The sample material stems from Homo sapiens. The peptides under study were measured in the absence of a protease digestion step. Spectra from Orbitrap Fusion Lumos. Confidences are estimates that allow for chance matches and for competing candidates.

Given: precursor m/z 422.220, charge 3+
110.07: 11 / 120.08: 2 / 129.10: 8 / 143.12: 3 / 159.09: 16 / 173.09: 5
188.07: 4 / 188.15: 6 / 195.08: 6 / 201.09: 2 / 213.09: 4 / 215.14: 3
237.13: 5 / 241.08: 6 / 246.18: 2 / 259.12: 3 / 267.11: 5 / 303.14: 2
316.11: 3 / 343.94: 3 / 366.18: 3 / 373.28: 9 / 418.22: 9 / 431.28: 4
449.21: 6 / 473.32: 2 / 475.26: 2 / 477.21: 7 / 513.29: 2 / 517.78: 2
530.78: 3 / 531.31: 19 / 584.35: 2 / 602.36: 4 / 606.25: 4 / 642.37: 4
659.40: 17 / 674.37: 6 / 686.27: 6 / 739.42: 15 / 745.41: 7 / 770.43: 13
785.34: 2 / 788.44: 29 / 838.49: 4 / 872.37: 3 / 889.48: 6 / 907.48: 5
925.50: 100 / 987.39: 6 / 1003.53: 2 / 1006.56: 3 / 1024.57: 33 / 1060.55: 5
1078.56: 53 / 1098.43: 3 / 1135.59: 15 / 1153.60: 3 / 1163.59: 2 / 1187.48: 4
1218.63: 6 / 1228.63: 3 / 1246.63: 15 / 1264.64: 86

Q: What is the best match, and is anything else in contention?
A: {"[-17.0265]-QEVHEKLRGW": "99%"}

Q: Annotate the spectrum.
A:
m/z 110.07: immonium H
m/z 159.09: immonium W
m/z 213.09: a2+
m/z 237.13: VH internal
m/z 241.08: b2+
m/z 267.11: HE internal
m/z 366.18: EVH internal
m/z 418.22: y3+
m/z 449.21: a4+
m/z 477.21: b4+
m/z 530.78: b9++
m/z 531.31: y4+
m/z 606.25: b5+
m/z 642.37: y5-NH3+
m/z 659.40: y5+
m/z 770.43: y6-H2O+
m/z 788.44: y6+
m/z 925.50: y7+
m/z 1003.53: b8+
m/z 1006.56: y8-H2O+
m/z 1024.57: y8+
m/z 1060.55: b9+
m/z 1135.59: y9-H2O+
m/z 1153.60: y9+
m/z 1264.64: p+

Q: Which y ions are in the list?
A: y3, y4, y5, y6, y7, y8 and y9.

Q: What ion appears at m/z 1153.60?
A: Ion: y9+. m/z: 1153.60. Corresponds to the last 9 residues (EVHEKLRGW), charge 1+.

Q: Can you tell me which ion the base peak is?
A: Assignment for m/z 925.50: y7+, i.e. the last 7 residues (HEKLRGW), charge 1+.

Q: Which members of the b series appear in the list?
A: b2, b4, b5, b8 and b9.